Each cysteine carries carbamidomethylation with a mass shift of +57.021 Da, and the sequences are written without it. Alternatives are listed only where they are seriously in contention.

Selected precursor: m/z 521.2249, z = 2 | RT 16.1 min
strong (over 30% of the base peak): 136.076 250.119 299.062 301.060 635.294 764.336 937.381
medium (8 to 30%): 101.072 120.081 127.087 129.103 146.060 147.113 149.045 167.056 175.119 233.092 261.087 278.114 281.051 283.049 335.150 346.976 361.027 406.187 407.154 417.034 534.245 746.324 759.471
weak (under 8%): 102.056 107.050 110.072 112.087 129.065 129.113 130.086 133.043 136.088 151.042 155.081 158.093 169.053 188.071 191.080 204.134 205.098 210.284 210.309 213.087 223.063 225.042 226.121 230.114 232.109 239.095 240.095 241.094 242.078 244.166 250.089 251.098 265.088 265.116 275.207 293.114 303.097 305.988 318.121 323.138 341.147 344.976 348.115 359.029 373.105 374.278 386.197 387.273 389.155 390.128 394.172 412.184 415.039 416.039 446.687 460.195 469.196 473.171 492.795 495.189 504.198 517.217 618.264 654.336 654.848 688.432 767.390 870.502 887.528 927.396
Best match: NYETQACR
Confidence: confident
Modifications: only the fixed ones
Formula: C41H64N14O16S
Calculated mass: 1040.4345 Da
Mass error: +0.7 ppm
Intensity explained: 54%
Bond coverage: 7 of 7
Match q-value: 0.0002
Protein's organism: Clostridioides difficile
Stretches of unproven order: none
Identified fragments: 101.072: Imm-Q; 102.056: Imm-E; 112.087: Imm-R-NH3; 129.113: Imm-R; 133.043: Imm-C(cam); 136.076: Imm-Y; 158.093: y1-NH3; 175.119: y1; 230.114: int. TQ; 250.119: a2; 261.087: b2-NH3; 265.116: int. YE-CO; 278.114: b2; 293.114: int. YE; 318.121: y2-NH3; 335.150: y2; 390.128: b3-NH3; 406.187: y3; 407.154: b3; 517.217: y4-NH3; 534.245: y4; 618.264: y5-NH3; 635.294: y5; 746.324: y6-H2O; 764.336: y6; 927.396: y7

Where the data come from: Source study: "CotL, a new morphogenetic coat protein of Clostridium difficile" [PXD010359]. Sampled organism(s): Clostridioides difficile 630. Recorded for this sample: strain: 630; material: spores; extract: total spore proteins, urea 8 M. Enzyme used for proteolysis: trypsin. Fragmentation by HCD; spectra measured on Q Exactive HF.